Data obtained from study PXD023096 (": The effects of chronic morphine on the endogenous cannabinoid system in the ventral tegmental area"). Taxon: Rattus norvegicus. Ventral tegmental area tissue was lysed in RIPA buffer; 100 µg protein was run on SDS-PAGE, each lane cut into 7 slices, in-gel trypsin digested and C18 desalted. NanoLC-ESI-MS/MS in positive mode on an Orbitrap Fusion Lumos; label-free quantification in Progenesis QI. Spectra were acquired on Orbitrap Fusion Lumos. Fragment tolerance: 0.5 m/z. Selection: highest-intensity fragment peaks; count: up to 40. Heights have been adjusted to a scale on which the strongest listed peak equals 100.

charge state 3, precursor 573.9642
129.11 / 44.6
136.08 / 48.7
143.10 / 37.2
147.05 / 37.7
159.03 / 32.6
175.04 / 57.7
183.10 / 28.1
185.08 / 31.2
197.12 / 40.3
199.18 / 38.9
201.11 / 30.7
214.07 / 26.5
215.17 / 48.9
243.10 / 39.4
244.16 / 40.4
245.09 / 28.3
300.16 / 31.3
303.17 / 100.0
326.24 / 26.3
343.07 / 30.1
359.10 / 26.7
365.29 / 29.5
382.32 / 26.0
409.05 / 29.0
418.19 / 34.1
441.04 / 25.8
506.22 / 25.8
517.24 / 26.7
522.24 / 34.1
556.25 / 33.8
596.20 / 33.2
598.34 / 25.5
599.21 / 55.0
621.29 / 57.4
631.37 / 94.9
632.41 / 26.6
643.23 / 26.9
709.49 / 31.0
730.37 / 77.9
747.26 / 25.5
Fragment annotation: 175.04 -> y1; 215.17 -> a2; 243.10 -> b2; 303.17 -> y2; 418.19 -> y3; 517.24 -> y4; 631.37 -> y5; 632.41 -> y5 iso1; 709.49 -> b12++; 730.37 -> y6; 747.26 -> b6-NH3
Ranking:
* ELINM[+15.9949]M[+15.9949]LLVNVDQR	confident
Mods: oxidation on M5 and oxidation on M6; Molecular formula: C72H126N20O24S2; Theoretical neutral mass: 1718.8695 Da; Precursor mass error: +0.7 ppm; Protein: Serine/threonine-protein kinase DCLK1 (Dclk1, O08875); Precursor neutral mass: 1718.871 Da; Stretches of unproven order: E1-L2, I3-L8